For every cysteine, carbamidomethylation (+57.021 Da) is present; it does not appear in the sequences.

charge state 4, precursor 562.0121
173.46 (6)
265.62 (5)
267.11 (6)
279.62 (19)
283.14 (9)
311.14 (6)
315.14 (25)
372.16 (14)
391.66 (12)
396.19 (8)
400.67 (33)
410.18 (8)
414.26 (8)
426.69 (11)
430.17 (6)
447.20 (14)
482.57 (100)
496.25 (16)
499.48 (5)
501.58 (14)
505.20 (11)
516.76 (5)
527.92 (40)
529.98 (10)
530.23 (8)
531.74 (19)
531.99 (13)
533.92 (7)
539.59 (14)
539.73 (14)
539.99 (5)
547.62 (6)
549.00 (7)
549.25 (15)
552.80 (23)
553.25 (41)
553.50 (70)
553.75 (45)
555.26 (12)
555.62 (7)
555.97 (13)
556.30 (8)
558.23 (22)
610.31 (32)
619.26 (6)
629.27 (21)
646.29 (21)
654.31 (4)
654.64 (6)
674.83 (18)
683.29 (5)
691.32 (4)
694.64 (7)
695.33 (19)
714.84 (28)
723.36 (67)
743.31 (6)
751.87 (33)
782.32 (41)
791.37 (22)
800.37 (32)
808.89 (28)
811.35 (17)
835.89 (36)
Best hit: HEYQANGPEDLNRTCIAEK
Conf.: 99%
Formula: C93H145N29O34S; Error: -1.6 ppm; Intensity explained: 56%; Source protein: Destrin (Dstn, Q9R0P5); Residues the ladder does not order: H1-E2, N12-K19
Peak labels: 267.11 = b(2) | 279.62 = b(4)^2 | 315.14 = b(5)^2 | 372.16 = b(6)^2 | 391.66 = b(7)-H2O^2 | 400.67 = b(7)^2 | 430.17 = b(3) | 482.57 = y(12)^3 | 496.25 = y(8)^2 | 501.58 = y(13)^3 | 505.20 = b(9)-NH3^2 | 539.59 = y(14)^3 | 552.80 = y(9)^2 | 558.23 = b(4) | 610.31 = y(10)^2 | 619.26 = b(11)-NH3^2 | 629.27 = b(5) | 674.83 = y(11)^2 | 714.84 = y(12)-NH3^2 | 723.36 = y(12)^2 | 743.31 = b(6) | 751.87 = y(13)^2 | 782.32 = b(7)-H2O | 800.37 = y(14)-NH3^2 | 808.89 = y(14)^2 | 835.89 = y(15)-NH3^2

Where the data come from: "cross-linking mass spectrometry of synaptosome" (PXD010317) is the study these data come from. Species: Mus musculus. Conditions of this sample: run type: fraction series; strain: C57BL/6; material: hippocampus; extract: synaptosome fraction; treatment: DSSO cross-linking; fraction: SCX fraction 19. Digestion of the proteins employed trypsin. Fragmentation: CID; instrument: LTQ Orbitrap Elite.